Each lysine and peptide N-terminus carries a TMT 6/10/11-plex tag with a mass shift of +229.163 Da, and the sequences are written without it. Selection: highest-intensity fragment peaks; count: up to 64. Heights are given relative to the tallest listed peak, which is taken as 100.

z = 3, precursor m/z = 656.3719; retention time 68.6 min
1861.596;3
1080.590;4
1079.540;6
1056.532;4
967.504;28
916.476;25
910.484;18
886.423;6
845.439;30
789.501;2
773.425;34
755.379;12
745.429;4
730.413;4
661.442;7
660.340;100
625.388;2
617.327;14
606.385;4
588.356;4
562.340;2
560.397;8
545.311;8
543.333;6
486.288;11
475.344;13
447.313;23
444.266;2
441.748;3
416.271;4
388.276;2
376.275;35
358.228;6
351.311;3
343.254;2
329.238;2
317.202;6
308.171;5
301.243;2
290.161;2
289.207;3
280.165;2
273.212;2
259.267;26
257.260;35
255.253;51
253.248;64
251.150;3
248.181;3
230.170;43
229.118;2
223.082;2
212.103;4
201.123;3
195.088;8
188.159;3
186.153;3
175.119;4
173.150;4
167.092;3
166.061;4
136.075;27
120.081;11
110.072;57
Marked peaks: 376.275 is y1; 447.313 is y2; 560.397 is y3; 661.442 is y4; 789.501 is y5; 358.228 is b1; 486.288 is b2; 617.327 is b3; 730.413 is b4; 845.439 is b5; 916.476 is b6; 1079.540 is b7; 136.075 is imm. Y; 230.170 is whole tag
Proposed peptides:
1. QQMIDAYVQTLAK | 99%
Modified residues: only the fixed ones | Formula: C82[13C]8H149N19[15N]2O25S | Monoisotopic mass: 1966.0963 Da | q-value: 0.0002 | Order not shown by the fragments: none

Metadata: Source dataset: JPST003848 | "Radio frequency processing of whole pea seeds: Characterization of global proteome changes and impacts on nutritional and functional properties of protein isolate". The specimen is from Lathyrus oleraceus subsp. oleraceus. Digestion protease: trypsin. The instrument used was Q Exactive.